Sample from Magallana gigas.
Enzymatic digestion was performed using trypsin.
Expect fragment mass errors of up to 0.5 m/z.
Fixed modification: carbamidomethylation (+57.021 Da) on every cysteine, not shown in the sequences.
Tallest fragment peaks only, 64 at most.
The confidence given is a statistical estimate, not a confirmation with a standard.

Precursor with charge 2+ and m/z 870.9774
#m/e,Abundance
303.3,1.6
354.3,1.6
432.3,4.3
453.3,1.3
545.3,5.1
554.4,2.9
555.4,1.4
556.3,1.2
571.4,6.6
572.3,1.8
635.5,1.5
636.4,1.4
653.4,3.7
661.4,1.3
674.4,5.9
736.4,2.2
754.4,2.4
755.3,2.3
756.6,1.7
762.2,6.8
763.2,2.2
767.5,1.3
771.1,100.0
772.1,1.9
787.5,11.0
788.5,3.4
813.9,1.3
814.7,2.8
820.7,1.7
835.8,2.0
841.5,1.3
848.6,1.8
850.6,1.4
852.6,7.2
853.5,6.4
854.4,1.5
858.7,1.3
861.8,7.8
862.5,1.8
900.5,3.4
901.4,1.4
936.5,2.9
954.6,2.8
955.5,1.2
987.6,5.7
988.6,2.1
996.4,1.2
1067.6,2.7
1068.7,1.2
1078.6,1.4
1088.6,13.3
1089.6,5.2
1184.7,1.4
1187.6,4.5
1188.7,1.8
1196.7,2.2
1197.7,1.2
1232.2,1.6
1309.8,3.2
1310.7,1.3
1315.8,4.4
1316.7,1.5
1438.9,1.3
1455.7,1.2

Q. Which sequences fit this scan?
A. LSPQQVTSILELEQR, probability 99%

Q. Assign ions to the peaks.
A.
432.3  y_3
545.3  y_4
554.4  b_5
653.4  b_6
674.4  y_5
736.4  b_7-H2O
754.4  b_7
771.1  y_13 2+
787.5  y_6
788.5  y_6 13C
814.7  y_14 2+
841.5  b_8
900.5  y_7
901.4  y_7 13C
936.5  b_9-H2O
954.6  b_9
955.5  b_9 13C
987.6  y_8
988.6  y_8 13C
1067.6  b_10
1068.7  b_10 13C
1088.6  y_9
1089.6  y_9 13C
1187.6  y_10
1188.7  y_10 13C
1196.7  b_11
1197.7  b_11 13C
1309.8  b_12
1310.7  b_12 13C
1315.8  y_11
1316.7  y_11 13C

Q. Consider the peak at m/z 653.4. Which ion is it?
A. m/z 653.4 is due to b_6, that is, the first 6 residues (LSPQQV), charge 1+.

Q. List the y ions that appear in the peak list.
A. y3, y4, y5, y6, y7, y8, y9, y10, y11, y13 and y14.

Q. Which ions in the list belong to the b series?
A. b5, b6, b7, b8, b9, b10, b11 and b12.

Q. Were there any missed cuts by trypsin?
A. Missed cleavages: none.